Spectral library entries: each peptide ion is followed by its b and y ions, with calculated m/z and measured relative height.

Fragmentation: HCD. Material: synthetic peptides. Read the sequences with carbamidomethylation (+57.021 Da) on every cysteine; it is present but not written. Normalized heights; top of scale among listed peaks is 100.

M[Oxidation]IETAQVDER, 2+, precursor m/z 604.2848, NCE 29
175.119 4 y1
261.127 34 b2
304.162 24 y2
390.169 21 b3
419.188 10 y3
491.217 4 b4
518.257 10 y4
562.254 2 b5
646.315 18 y5
717.353 26 y6
818.400 56 y7
947.443 100 y8
1060.527 9 y9

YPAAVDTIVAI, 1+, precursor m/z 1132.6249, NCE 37
203.139 4 y2
261.123 76 b2
332.160 100 b3
403.198 98 b4
502.266 35 b5
617.293 37 b6
718.341 18 b7
831.425 4 b8

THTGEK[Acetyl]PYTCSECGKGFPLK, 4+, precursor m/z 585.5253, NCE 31
147.113 43 y1
239.114 45 b2
260.197 5 y2
340.162 16 b3
348.669 31 b6^2+
357.250 39 y3
397.196 5 b7^2+
526.226 23 b5
548.590 27 y14^3+
561.340 15 y5
561.784 15 y10^2+
641.800 40 y11^2+
692.323 100 y12^2+
696.331 72 b6
773.855 33 y13^2+
822.381 93 y14^2+
906.487 10 y8
1122.561 26 y10
1282.592 6 y11

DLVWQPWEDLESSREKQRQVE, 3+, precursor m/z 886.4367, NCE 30
148.060 2 y1
229.118 24 b2
328.187 17 b3
514.266 6 b4
623.829 2 y10^2+
642.325 2 b5
688.350 1 y11^2+
744.892 8 y12^2+
787.442 1 y6
802.405 3 y13^2+
866.927 3 y14^2+
959.966 4 y15^2+
999.981 6 b16^2+
1008.493 100 y16^2+
1064.011 14 b17^2+
1072.522 13 y17^2+
1165.562 29 y18^2+
1246.650 1 y10

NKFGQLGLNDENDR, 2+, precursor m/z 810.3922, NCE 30
175.119 19 y1
290.146 4 y2
390.214 25 b3
404.189 11 y3
447.235 9 b4
533.231 19 y4
575.294 12 b5
648.258 12 y5
688.378 18 b6
745.399 5 b7
753.371 36 y13^2+
762.301 27 y6
858.483 7 b8
875.385 13 y7
932.407 100 y8
1045.491 57 y9
1173.549 11 y10
1230.571 98 y11
1377.639 20 y12

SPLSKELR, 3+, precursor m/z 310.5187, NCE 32
175.119 89 y1
185.092 6 b2
273.174 4 y4^2+
288.203 75 y2
298.176 6 b3
316.690 19 y5^2+
373.232 9 y6^2+
417.246 45 y3
545.341 26 y4
632.373 100 y5
642.346 4 b6
745.457 23 y6

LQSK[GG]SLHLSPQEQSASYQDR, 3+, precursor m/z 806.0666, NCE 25
175.119 7 y1
242.150 26 b2
554.809 16 b9^2+
654.794 84 y11^2+
667.365 13 b11^2+
668.300 27 y5
698.310 8 y12^2+
731.886 19 b12^2+
739.337 20 y6
795.915 26 b13^2+
823.382 18 y14^2+
826.369 44 y7
839.431 10 b14^2+
874.950 7 b15^2+
923.440 10 y16^2+
954.428 23 y8
1021.579 15 b8
1044.509 10 y17^2+
1083.470 22 y9
1088.025 100 y18^2+
1108.611 37 b9
1308.582 20 y11
1395.614 7 y12
1462.765 7 b12

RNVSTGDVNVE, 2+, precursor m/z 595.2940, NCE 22
148.060 14 y1
247.129 27 y2
361.172 10 y3
365.678 2 b7^2+
370.220 6 b3
415.212 18 b8^2+
457.252 6 b4
460.240 2 y4
472.233 63 b9^2+
521.767 100 b10^2+
558.299 6 b5
730.348 24 b7
733.336 1 y7
820.368 1 y8
829.416 33 b8
943.459 89 b9
1042.528 15 b10

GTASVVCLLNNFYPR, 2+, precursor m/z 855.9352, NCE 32
159.076 11 b2
175.119 15 y1
230.114 1 b3
272.172 83 y2
317.146 18 b4
416.214 15 b5
435.235 36 y3
515.282 5 b6
582.303 16 y4
598.798 2 y9^2+
648.332 1 y10^2+
675.313 2 b7
696.346 22 y5
788.397 3 b8
810.389 56 y6
901.481 2 b9
923.473 58 y7
1036.557 35 y8
1196.588 100 y9
1295.656 85 y10
1394.725 11 y11
1481.757 6 y12

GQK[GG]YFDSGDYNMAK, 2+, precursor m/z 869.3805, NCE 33
147.113 24 y1
186.087 22 b2
218.150 23 y2
349.190 30 y3
428.225 88 b3
463.233 28 y4
591.289 13 b4
626.297 50 y5
776.840 8 y12^2+
798.345 18 y7
885.377 68 y8
1000.404 68 y9
1147.472 100 y10
1310.536 76 y11

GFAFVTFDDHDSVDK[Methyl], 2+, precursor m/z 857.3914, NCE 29
161.128 8 y1
205.097 33 b2
276.134 81 b3
423.203 30 b4
462.256 19 y4
522.271 12 b5
546.236 7 y9^2+
577.283 7 y5
596.759 27 y10^2+
623.319 2 b6
646.294 19 y11^2+
714.342 26 y6
719.817 20 b13^2+
755.346 17 y13^2+
829.369 18 y7
944.396 26 y8
1091.464 35 y9
1192.512 100 y10
1291.580 36 y11
1438.649 6 y12

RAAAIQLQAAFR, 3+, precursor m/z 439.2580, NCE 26
175.119 9 y1
242.156 17 b5^2+
296.664 2 y5^2+
299.183 2 b3
306.185 20 b6^2+
322.187 8 y2
353.206 3 y6^2+
362.727 9 b7^2+
370.220 79 b4
393.224 28 y3
462.275 2 b9^2+
464.262 85 y4
483.304 92 b5
592.320 82 y5
611.362 100 b6
705.404 61 y6
724.446 18 b7
833.463 7 y7

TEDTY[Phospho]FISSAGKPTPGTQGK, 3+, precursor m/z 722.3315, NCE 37
147.113 8 y1
204.134 12 y2
231.098 32 b2
332.193 6 y3
346.124 12 b3
433.241 8 y4
447.172 2 b4
490.262 6 y5
564.804 3 y12^2+
587.315 100 y6
608.320 11 y13^2+
664.862 6 y14^2+
688.362 9 y7
690.202 4 b5
738.396 6 y15^2+
785.415 69 y8
859.911 3 y16^2+
967.948 3 y18^2+
970.532 19 y10
1041.569 9 y11
1128.601 15 y12
1215.633 28 y13
1328.717 4 y14
1475.785 3 y15